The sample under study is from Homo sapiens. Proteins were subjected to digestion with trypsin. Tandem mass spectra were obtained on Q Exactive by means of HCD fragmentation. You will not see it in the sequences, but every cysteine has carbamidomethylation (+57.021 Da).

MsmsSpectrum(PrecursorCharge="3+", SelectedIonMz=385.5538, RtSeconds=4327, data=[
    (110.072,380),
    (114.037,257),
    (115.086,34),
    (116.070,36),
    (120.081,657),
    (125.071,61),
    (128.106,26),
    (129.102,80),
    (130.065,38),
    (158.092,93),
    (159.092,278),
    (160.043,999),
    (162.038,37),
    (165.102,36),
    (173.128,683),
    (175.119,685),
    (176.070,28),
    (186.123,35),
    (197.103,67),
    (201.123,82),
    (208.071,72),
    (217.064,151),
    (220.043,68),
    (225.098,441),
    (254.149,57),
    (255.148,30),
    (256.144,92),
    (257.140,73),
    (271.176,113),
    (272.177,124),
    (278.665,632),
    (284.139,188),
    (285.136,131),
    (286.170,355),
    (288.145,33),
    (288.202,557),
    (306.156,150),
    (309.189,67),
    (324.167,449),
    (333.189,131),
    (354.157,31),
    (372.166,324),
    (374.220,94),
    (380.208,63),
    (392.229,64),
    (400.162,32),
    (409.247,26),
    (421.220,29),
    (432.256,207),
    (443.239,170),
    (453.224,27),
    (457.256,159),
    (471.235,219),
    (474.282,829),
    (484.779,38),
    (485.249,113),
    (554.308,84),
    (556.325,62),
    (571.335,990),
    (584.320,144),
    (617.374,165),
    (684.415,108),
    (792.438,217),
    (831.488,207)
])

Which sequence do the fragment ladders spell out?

Precursor: m/z 385.5538; charge: 3+; neutral mass: 1153.640 Da.

Here is the y series, read from the C-terminus and starting from water plus a proton (19.018):
y1 175.119: +156.101 = R
y2 288.202: +113.083 = L/I
y3 474.282: +186.080 = W
y4 571.335: +97.053 = P
y5 684.415: +113.080 = L/I
y6 831.488: +147.073 = F
Delta mass, final y ion to intact peptide (MH+): 323.16 = a gap (residues unknown)

b ladder, read from the N-terminal end, beginning with a proton (1.007):
b ion 324.167: +323.160 = a gap (residues unknown)
b ion 471.235: +147.068 = F
b ion 584.320: +113.085 = L/I

Reading, N- to C-terminus: <323.160>FLPWLR (unresolved stretches are given as masses). L = Leu or Ile.

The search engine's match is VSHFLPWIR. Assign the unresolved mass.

323.160 Da is VSH, whose residues add up to 323.159.
Whole peptide: calculated 1153.640 Da, measured 1153.640.

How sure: almost certain, 99%
Explained peaks: y1 +R = 175.119; y2 +I = 288.202; y3 +W = 474.282; y4 +P = 571.335; y4++ = 286.170; y5 +L = 684.415; y6 +F = 831.488; y7++ +H = 484.779; b3 +VSH = 324.167; b4 +F = 471.235; b5 +L = 584.320; y1-NH3 = 158.092; y2-NH3 = 271.176; y3-NH3 = 457.256; y4-NH3 = 554.308; b3-H2O = 306.156; b4-H2O = 453.224; a4 = 443.239; a5 = 556.325; int(SH-CO) = 197.103; int(SH) = 225.098; int(PW-CO) = 256.144; int(HF-CO) = 257.140; int(PW) = 284.139; int(HF) = 285.136; int(SHF-H2O) = 354.157; int(SHF) = 372.166; int(SHFL) = 485.249; imm(H) = 110.072; imm(F) = 120.081; imm(W) = 159.092